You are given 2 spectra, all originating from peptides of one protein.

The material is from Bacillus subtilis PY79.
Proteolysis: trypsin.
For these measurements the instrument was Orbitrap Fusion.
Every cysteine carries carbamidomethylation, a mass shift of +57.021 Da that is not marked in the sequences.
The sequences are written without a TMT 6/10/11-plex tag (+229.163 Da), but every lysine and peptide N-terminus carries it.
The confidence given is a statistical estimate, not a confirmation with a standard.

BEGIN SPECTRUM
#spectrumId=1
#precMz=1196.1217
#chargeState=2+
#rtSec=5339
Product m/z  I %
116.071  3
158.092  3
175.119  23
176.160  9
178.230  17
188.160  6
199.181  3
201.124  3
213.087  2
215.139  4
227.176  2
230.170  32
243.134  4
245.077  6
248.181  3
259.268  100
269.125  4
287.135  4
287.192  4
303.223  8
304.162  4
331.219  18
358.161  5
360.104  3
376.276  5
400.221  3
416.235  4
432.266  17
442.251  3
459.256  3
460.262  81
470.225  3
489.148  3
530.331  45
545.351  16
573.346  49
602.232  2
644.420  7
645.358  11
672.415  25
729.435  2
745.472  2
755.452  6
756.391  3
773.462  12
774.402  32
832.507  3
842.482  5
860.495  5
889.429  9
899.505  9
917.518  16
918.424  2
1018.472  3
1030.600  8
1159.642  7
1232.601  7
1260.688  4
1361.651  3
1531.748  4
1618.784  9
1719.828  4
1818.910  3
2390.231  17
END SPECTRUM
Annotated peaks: 175.119 y_1 +R, 304.162 y_2 +E, 530.331 y_4 +LI, 645.358 y_5 +D, 774.402 y_6 +E, 889.429 y_7 +D, 1018.472 y_8 +E, 1232.601 y_10 +TI, 1361.651 y_11 +E, 1531.748 y_13 +GL, 1618.784 y_14 +S, 1719.828 y_15 +T, 1818.910 y_16 +V, 331.219 b_1 +T, 460.262 b_2 +E, 573.346 b_3 +I, 672.415 b_4 +V, 773.462 b_5 +T, 860.495 b_6 +S, 917.518 b_7 +G, 1030.600 b_8 +L, 1159.642 b_9 +E, 1260.688 b_10 +T, 158.092 y_1-NH3, 287.135 y_2-NH3, 400.221 y_3-NH3, 756.391 y_6-H2O, 442.251 b_2-H2O, 755.452 b_5-H2O, 842.482 b_6-H2O, 899.505 b_7-H2O, 303.223 a_1, 432.266 a_2, 545.351 a_3, 644.420 a_4, 745.472 a_5, 199.181 int LI-CO, 201.124 int VT, 215.139 int TI, 227.176 int LI, 243.134 int EI, 245.077 int ED, 358.161 int IED, 360.104 int DED, 489.148 int EDED, 230.170 tag ion
Best match: TEIVTSGLETIEDEDLIER (confidence 99%)

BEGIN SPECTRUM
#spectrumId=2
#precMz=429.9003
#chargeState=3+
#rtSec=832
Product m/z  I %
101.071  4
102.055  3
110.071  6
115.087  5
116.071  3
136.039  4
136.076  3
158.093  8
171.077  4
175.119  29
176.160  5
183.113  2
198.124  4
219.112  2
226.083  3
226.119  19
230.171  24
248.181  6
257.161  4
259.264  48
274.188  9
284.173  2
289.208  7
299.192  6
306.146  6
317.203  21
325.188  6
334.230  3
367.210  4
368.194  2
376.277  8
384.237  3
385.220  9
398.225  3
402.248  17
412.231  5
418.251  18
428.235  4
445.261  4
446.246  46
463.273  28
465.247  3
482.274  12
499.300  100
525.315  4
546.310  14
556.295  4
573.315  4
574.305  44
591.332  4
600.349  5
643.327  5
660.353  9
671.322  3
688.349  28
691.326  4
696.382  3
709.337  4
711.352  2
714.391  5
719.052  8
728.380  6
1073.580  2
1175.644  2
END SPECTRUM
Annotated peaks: 175.119 y_1 +R, 274.188 y_2 +V, 402.248 y_3 +Q, 499.300 y_4 +P, 600.349 y_5 +T, 714.391 y_6 +N, 317.203 b_1 +S, 446.246 b_2 +E, 574.305 b_3 +Q, 688.349 b_4 +N, 158.093 y_1-NH3, 257.161 y_2-NH3, 384.237 y_3-H2O, 385.220 y_3-NH3, 482.274 y_4-NH3, 696.382 y_6-H2O, 428.235 b_2-H2O, 556.295 b_3-H2O, 671.322 b_4-NH3, 289.208 a_1, 418.251 a_2, 546.310 a_3, 660.353 a_4, 198.124 int PQ-CO, 226.119 int PQ, 325.188 int PQV, 101.071 immonium Q, 102.055 immonium E, 230.171 tag ion
Best match: SEQNTPQVR (confidence 99%)

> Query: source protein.
DNA gyrase subunit A (gyrA, P05653).

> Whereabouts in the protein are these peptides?
SEQNTPQVR (2-10), TEIVTSGLETIEDEDLIER (485-503).

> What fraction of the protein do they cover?
3% of the protein: 28 of 821 residues.